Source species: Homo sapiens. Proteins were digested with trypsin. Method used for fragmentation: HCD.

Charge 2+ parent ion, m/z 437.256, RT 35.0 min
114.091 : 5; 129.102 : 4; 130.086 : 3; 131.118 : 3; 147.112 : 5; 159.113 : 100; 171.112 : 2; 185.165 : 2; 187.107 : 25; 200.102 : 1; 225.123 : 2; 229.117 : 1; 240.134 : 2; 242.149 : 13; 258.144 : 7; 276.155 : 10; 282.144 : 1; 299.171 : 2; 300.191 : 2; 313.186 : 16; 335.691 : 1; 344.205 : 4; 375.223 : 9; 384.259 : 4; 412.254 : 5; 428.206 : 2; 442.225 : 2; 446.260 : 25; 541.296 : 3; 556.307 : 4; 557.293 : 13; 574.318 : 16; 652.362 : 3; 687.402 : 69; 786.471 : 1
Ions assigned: {"y1+": 147.112, "y2+": 276.155, "y3+": 375.223, "y4+": 446.260, "y5+": 574.318, "y6+": 687.402, "y6++": 344.205, "y7+": 786.471, "b2+": 187.107, "b3+": 300.191, "y1-H2O+": 129.102, "y1-NH3+": 130.086, "y2-H2O+": 258.144, "y5-NH3+": 557.293, "y6-NH3++": 335.691, "a2+": 159.113, "internal AV": 171.112, "internal QA": 200.102, "internal VQ[+0.9840]": 229.117, "internal LQ": 242.149, "internal QAV": 299.171, "internal LQA": 313.186, "internal VLQA": 412.254}
Assignment: SVLQAVQ[+0.9840]K [80%]; or SVIQAVQ[+0.9840]K [20%]